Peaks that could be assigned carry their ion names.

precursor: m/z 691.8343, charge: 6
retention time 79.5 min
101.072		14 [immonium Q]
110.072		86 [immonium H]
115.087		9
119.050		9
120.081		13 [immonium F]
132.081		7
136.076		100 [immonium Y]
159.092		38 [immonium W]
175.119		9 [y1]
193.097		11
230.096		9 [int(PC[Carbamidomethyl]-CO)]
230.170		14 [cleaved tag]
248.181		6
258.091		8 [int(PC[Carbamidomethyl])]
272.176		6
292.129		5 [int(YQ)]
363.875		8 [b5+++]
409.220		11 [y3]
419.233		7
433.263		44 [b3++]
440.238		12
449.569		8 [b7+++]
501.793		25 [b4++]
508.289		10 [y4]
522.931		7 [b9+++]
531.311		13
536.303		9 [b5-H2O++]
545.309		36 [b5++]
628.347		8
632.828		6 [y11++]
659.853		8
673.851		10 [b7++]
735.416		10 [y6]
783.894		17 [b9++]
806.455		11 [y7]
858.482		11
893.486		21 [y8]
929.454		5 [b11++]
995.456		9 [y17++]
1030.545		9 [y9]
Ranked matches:
1) [TMT6plex]-YK[TMT6plex]DHSPC[Carbamidomethyl]YGYQWLSEEHQDAYHSANLVFSR: 0.99
Mods: a TMT 6/10/11-plex tag on the N-terminus, a TMT 6/10/11-plex tag on K2 and carbamidomethylation on C7; Elemental formula: C181[13C]8H267N47[15N]2O55S; Calculated monoisotopic mass: 4144.9532 Da; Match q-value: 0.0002; Source protein: Alpha-2-macroglobulin (A2M, Q7SIH1); Protein positions: 425-454; Protein's organism: Bos taurus; Measured neutral mass: 4144.962 Da; Residues the ladder does not order: Y1-D3, P6-C7, Y8-G9, Y10-Q11, W12-L13, S14-D19, A20-Y21, N25-L26, F28-S29

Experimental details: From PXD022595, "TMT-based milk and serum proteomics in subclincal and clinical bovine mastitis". Source species: Bos taurus. Sample conditions: material: serum. The protease here was trypsin. The data come from Q Exactive.